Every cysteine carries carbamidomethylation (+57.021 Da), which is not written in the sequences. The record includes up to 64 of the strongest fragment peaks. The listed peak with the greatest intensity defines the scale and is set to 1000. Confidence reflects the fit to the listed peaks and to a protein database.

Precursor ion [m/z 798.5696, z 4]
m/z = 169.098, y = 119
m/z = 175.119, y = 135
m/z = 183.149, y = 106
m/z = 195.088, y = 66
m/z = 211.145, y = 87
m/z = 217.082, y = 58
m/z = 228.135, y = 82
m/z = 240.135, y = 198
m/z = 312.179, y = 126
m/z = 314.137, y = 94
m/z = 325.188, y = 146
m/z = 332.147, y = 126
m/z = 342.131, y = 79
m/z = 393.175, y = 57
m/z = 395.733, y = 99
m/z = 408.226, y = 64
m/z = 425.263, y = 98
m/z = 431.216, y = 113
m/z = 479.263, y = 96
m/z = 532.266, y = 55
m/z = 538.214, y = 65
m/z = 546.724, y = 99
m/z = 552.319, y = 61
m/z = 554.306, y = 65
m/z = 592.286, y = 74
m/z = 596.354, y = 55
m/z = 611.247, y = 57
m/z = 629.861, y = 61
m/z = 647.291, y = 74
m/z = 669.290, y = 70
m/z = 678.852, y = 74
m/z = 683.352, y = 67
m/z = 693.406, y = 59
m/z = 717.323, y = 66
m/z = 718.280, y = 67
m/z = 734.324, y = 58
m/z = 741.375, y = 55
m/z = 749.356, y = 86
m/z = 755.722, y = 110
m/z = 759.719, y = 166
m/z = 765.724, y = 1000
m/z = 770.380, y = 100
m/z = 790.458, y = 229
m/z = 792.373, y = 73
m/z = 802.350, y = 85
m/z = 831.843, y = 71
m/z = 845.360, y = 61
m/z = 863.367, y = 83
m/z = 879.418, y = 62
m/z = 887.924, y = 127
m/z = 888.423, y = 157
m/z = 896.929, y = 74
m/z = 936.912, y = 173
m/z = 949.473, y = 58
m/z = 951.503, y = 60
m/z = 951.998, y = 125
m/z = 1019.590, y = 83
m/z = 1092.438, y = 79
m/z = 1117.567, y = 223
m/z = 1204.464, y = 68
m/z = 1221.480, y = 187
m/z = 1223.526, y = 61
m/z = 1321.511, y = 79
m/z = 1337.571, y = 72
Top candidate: GHHVTDSENDEPLNLNAS(ph)DS(ph)ESEELHR
Reliability: 80%
Competing matches: GHHVTDSENDEPLNLNAS(ph)DSES(ph)EELHR [10%]; GHHVTDSENDEPLNLNASDS(ph)ES(ph)EELHR [10%]
The site of the modification is ambiguous.
Observed mass: 3190.249 Da
Explained peaks, taking the likeliest candidate: y1 = 175.119, b2 = 195.088, y2 = 312.179, b3-18 = 314.137, int. PLN = 325.188, b3 = 332.147, int. DEP = 342.131, y3 = 425.263, b4 = 431.216, b5 = 532.266, b10-17^2 = 538.214, b10^2 = 546.724, int. PLNLN = 552.319, y4 = 554.306, b11^2 = 611.247, b6 = 647.291, y5 = 683.352, y12-98^2 = 718.280, b7 = 734.324, y6 = 770.380, y14-98^2 = 831.843, b8-18 = 845.360, b8 = 863.367, y16-98^2 = 936.912, b10 = 1092.438, b11-17 = 1204.464, b11 = 1221.480, y11-98 = 1321.511

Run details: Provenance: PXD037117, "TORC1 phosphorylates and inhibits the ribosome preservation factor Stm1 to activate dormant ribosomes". Species listed for the study: Saccharomyces cerevisiae and Homo sapiens. The sample: extract: phosphopeptides (Fe(III)-IMAC enrichment). The instrument in this experiment was Orbitrap Fusion Lumos.